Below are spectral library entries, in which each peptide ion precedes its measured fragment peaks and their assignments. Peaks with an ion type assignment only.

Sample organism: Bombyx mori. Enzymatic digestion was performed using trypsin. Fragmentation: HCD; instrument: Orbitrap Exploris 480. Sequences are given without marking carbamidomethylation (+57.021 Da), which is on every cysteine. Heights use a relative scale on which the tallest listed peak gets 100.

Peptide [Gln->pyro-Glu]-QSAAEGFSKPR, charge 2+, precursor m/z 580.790
129.113[1] = imm R
143.082[5] = int(AA)
158.093[1] = y1-NH3+
173.093[4] = int(AE-CO)
175.119[15] = y1+
199.072[2] = b2+
201.088[15] = int(AE)
216.135[6] = int(SK)
242.114[4] = a3+
252.098[11] = b3-H2O+
255.146[3] = y2-NH3+
258.109[8] = int(AEG)
270.109[30] = b3+
272.126[4] = int(AAE)
272.172[31] = y2+
313.152[25] = a4+
317.689[3] = y5++
329.147[2] = int(AAEG)
341.147[33] = b4+
346.199[15] = y6++
400.267[10] = y3+
401.715[14] = y7-H2O++
410.720[11] = y7++
446.240[12] = y8++
469.290[1] = y4-H2O+
470.194[8] = b5+
472.755[1] = y9-H2O++
481.762[4] = y9++
487.300[35] = y4+
509.198[3] = b6-H2O+
527.211[9] = b6+
571.782[8] = prec-H2O++
634.369[19] = y5+
673.378[2] = y6-H2O+
691.391[100] = y6+
802.422[12] = y7-H2O+
820.433[48] = y7+
873.464[2] = y8-H2O+
891.471[12] = y8+
Chance of being right: 0.99

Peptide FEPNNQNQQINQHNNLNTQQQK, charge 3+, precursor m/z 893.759
184.108[15] = int(PN-CO)
212.103[66] = int(PN)
229.094[7] = int(NN)
243.109[13] = int(NQ)
249.124[100] = a2+
257.125[11] = int(QQ)
257.161[12] = y2-H2O+
258.145[21] = y2-NH3+
275.172[20] = y2+
277.119[41] = b2+
326.146[31] = int(PNN)
371.167[10] = int(QNQ)
385.223[15] = y3-H2O+
386.205[18] = y3-NH3+
403.231[15] = y3+
454.207[20] = int(PNNQ)
514.266[8] = y4-NH3+
531.290[10] = y4+
568.250[13] = int(PNNQN)
612.808[16] = y10++
632.337[21] = y5+
668.327[8] = y11-NH3++
696.307[12] = int(PNNQNQ)
725.348[8] = y12-NH3++
733.860[23] = y12++
746.382[31] = y6+
781.882[6] = y13-NH3++
790.400[28] = y13++
801.728[60] = y20+++
845.923[14] = y14-NH3++
854.431[10] = y14++
854.932[13] = y14++ M+1
859.469[15] = y7+
909.950[13] = y15-NH3++
918.463[11] = y15++
958.454[7] = b16-H2O++
966.970[13] = y16-NH3++
973.511[22] = y8+
975.484[30] = y16++
1031.009[13] = y17-NH3++
1039.511[9] = y17++
1070.523[7] = y9-NH3+
1087.549[39] = y9+
1088.015[10] = y18-NH3++
1096.540[18] = y18++
1145.051[10] = y19-NH3++
1153.561[16] = y19++
1193.568[15] = y20-NH3++
1202.082[26] = y20++
1224.609[21] = y10+
1449.688[7] = y12-NH3+
1466.717[18] = y12+
Chance of being right: 0.99

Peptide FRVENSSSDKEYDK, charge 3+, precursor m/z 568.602
244.130[24] = y2-H2O+
262.141[41] = y2+
287.151[31] = b2-NH3+
304.179[24] = b2+
323.670[14] = b5++
341.676[18] = y5++
425.205[40] = y3+
442.705[24] = y7++
486.226[16] = y8++
504.296[17] = a4+
529.738[16] = y9++
532.292[66] = b4+
536.237[33] = y4-H2O+
554.247[46] = y4+
562.600[29] = prec-H2O+++
562.929[47] = prec-NH3+++
631.295[30] = b11-H2O++
640.301[45] = b11++
646.333[100] = b5+
682.343[33] = y5+
705.369[27] = a6+
715.355[31] = b6-H2O+
733.367[58] = b6+
770.840[17] = b13-NH3++
792.400[16] = a7+
797.370[35] = y6+
802.383[17] = b7-H2O+
820.396[33] = b7+
884.403[75] = y7+
907.432[19] = b8+
971.436[36] = y8+
1022.456[67] = b9+
Chance of being right: 0.99

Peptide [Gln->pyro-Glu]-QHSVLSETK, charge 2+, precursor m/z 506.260
110.072[30] = imm H
129.103[88] = y1-H2O+
130.087[36] = y1-NH3+
147.113[58] = y1+
159.113[5] = int(SV-CO)
173.129[5] = int(LS-CO)
187.108[10] = int(SV)
201.124[5] = int(LS)
217.082[7] = int(SE)
221.104[86] = a2+
230.151[13] = y2-H2O+
248.161[68] = y2+
249.099[100] = b2+
300.193[5] = int(SVL)
308.136[8] = a3+
318.121[27] = b3-H2O+
336.131[66] = b3+
359.193[12] = y3-H2O+
377.204[8] = y3+
407.204[29] = a4+
417.189[35] = b4-H2O+
435.200[42] = b4+
446.227[6] = y4-H2O+
464.236[44] = y4+
497.256[20] = prec-H2O++
520.291[4] = a5+
530.275[7] = b5-H2O+
548.285[16] = b5+
559.311[8] = y5-H2O+
577.321[48] = y5+
617.307[15] = b6-H2O+
635.319[4] = b6+
676.389[22] = y6+
745.413[8] = y7-H2O+
763.423[51] = y7+
Chance of being right: 0.99

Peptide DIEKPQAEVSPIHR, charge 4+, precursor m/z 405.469
175.119[28] = y1+
201.124[100] = a2+
229.119[6] = b2+
261.662[15] = y4++
305.178[10] = y5++
312.179[21] = y2+
425.263[9] = y3+
522.315[39] = y4+
567.303[7] = y10++
609.346[25] = y5+
708.414[8] = y6+
Chance of being right: 0.99

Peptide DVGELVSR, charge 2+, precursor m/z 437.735
102.055[14] = imm E
112.087[6] = imm R-NH3
158.092[10] = y1-NH3+
175.119[60] = y1+
187.108[41] = a2+
197.093[36] = b2-H2O+
215.104[19] = b2+
245.125[10] = y2-NH3+
262.152[15] = y2+
300.157[6] = int(GEL)
344.197[5] = y3-NH3+
361.221[22] = y3+
474.306[11] = y4+
613.325[4] = b6+
642.361[16] = y6-H2O+
660.369[100] = y6+
Chance of being right: 0.85
Not ruled out: DVEGLVSR, probability 0.10